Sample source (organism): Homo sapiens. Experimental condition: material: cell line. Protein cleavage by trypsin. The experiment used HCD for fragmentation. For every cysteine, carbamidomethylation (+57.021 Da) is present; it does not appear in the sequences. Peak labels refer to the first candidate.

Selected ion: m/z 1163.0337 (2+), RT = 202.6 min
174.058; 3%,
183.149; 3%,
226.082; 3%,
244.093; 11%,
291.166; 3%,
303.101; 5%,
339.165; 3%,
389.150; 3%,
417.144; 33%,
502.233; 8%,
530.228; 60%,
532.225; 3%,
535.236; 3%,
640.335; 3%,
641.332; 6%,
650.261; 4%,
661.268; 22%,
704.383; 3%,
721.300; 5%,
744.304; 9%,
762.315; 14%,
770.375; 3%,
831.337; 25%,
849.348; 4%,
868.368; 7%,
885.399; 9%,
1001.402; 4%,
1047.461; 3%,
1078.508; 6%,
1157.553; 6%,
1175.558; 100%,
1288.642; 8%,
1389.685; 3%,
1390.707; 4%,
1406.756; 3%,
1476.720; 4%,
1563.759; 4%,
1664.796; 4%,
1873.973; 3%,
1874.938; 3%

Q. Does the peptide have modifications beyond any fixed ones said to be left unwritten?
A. Yes, acetylation on the N-terminus.

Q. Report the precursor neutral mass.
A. Neutral mass: 2324.053 Da; formula: (m/z − 1.00728) × 2.

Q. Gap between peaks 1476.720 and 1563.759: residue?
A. The difference is 87.039, which corresponds to serine (S), residue mass 87.032.

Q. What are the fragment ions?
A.
291.166,y3
535.236,y5
650.261,y6
721.300,y7
868.368,y8
1078.508,y10
1175.558,y11
1288.642,y12
1389.685,y13
1476.720,y14
1563.759,y15
1664.796,y16
174.058,b1
303.101,b2
417.144,b3
530.228,b4
661.268,b5
762.315,b6
849.348,b7
1157.553,y11-H2O
744.304,b6-H2O
831.337,b7-H2O
389.150,a3
502.233,a4
226.082,int EN-H2O
244.093,int EN
641.332,int PPLFAD

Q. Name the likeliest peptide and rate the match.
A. {"(+42.01)-MENLMTSSTLPPLFADEDGSK": "99%"}

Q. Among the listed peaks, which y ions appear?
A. y3, y5, y6, y7, y8, y10, y11, y12, y13, y14, y15 and y16.

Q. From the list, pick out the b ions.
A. b1, b2, b3, b4, b5, b6 and b7.

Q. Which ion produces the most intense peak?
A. The m/z 1175.558 peak is y11, meaning the last 11 residues (PPLFADEDGSK), charge 1+.

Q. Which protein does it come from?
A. High mobility group protein 20A (HMG20A, Q9NP66), residues 1 to 21.